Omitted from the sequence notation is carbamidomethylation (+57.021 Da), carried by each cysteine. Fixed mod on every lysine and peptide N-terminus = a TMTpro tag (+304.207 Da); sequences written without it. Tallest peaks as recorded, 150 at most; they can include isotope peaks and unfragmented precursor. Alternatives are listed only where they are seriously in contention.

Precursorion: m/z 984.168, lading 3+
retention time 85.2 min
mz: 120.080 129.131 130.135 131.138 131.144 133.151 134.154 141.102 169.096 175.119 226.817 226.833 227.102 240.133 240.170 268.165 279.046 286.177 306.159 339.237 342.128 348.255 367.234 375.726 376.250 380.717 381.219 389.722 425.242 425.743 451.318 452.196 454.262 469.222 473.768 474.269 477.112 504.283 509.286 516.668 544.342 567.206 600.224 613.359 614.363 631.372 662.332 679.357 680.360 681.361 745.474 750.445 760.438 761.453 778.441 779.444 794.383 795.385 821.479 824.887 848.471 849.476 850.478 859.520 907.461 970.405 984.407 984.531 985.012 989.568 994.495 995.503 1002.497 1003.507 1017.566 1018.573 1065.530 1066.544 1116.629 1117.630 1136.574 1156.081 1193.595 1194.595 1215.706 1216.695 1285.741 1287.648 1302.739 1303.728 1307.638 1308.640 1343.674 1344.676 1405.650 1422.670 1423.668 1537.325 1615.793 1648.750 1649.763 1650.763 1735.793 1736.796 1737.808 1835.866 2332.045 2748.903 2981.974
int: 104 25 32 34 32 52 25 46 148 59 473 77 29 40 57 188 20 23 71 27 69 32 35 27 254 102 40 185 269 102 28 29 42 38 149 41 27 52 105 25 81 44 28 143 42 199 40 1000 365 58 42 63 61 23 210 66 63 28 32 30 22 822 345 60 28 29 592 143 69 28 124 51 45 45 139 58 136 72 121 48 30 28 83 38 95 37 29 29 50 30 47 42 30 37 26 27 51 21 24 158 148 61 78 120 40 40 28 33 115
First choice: APASFAPAVVSPEDNGAASLDPLYMR
How sure: 0.99
Mods: only the fixed ones; Molecular formula: C125[13C]7H205N31[15N]2O41S; Calculated mass: 2949.4867 Da; Intensity explained: 66%; Bond coverage: 21 of 25; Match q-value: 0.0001; Protein: Uncharacterized protein (Bd0225, Q6MR73); Organism: Bdellovibrio bacteriovorus; Residues the ladder does not order: P2-A3, P7-A8, P12-E13, P22-L23
Interpreted peaks:
175.119  y1
306.159  y2
469.222  y3
679.357  y5
794.383  y6
907.461  y7
994.495  y8
1065.530  y9
1136.574  y10
1193.595  y11
1307.638  y12
1422.670  y13
1648.750  y15
824.887  y15^2
1735.793  y16
376.250  b1
544.342  b3
631.372  b4
778.441  b5
849.476  b6
1017.566  b8
1116.629  b9
1215.706  b10
1302.739  b11
452.196  y3-NH3
662.332  y5-NH3
1405.650  y13-NH3
613.359  b4-H2O
760.438  b5-H2O
348.255  a1
750.445  a5
821.479  a6
989.568  a8
141.102  internal PA-CO
169.096  internal PA
227.102  internal PE
240.133  internal APA
268.165  internal PAV
286.177  internal VVS
342.128  internal PED
367.234  internal PAVV
454.262  internal PAVVS
120.080  immonium F
129.131  reporter ion
130.135  reporter ion
131.138  reporter ion
131.144  reporter ion
133.151  reporter ion
134.154  reporter ion
614.363  b4-H2O M+1
680.360  y5 M+1
681.361  y5 M+2
779.444  b5 M+1
795.385  y6 M+1
850.478  b6 M+1
995.503  y8 M+1
1018.573  b8 M+1
1117.630  b9 M+1
1194.595  y11 M+1
1308.640  y12 M+1
1649.763  y15 M+1
1650.763  y15 M+2
1736.796  y16 M+1
1737.808  y16 M+2

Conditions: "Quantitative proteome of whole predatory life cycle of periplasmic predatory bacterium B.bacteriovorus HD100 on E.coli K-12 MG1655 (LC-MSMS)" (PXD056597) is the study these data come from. Sample source (organism): Bdellovibrio bacteriovorus HD100. Experimental condition: strain: HD100 and K-12 MG1655; material: cell pellet; genotype: wild type; medium: Ca/HEPES buffer. The sample was digested using trypsin. Tandem mass spectra were obtained on Orbitrap Fusion Lumos.